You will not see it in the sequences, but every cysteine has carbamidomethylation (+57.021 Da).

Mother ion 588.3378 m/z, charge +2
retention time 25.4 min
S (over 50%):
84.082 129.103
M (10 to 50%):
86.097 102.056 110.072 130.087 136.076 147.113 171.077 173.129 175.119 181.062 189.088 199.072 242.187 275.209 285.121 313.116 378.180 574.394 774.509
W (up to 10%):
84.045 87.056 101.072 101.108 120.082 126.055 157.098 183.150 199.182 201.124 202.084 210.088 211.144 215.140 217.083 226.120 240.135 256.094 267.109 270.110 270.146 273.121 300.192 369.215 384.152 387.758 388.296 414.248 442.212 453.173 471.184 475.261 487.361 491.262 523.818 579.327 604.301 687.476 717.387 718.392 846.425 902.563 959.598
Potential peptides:
1. ESGGASLSVLKK: confident
Calculated monoisotopic mass: 1174.6558 Da; Error: +4.5 ppm; Explained intensity: 64%; Order not shown by the fragments: G4-A5
Assigned peaks: 84.045 Imm-E-H2O, 84.082 Imm-K-NH3, 86.097 Imm-L/I, 101.108 Imm-K, 102.056 a1, 129.103 y1-H2O, 130.087 y1-NH3, 147.113 y1, 189.088 a2, 199.072 b2-H2O, 202.084 int SGG, 217.083 b2, 256.094 b3-H2O, 273.121 int SGGA, 275.209 y2, 300.192 int LSV, 313.116 b4-H2O, 384.152 b5-H2O, 387.758 y7^2, 388.296 y3, 471.184 b6-H2O, 487.361 y4, 523.818 y11^2, 574.394 y5, 579.327 parent-H2O^2, 687.476 y6, 774.509 y7, 902.563 y9, 959.598 y10

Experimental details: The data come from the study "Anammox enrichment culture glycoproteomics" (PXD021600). The study covers Candidatus Kuenenia stuttgartensis and Candidatus Brocadia sapporoensis. The protein sample was treated with trypsin for digestion. Fragmentation: HCD; instrument: Q Exactive.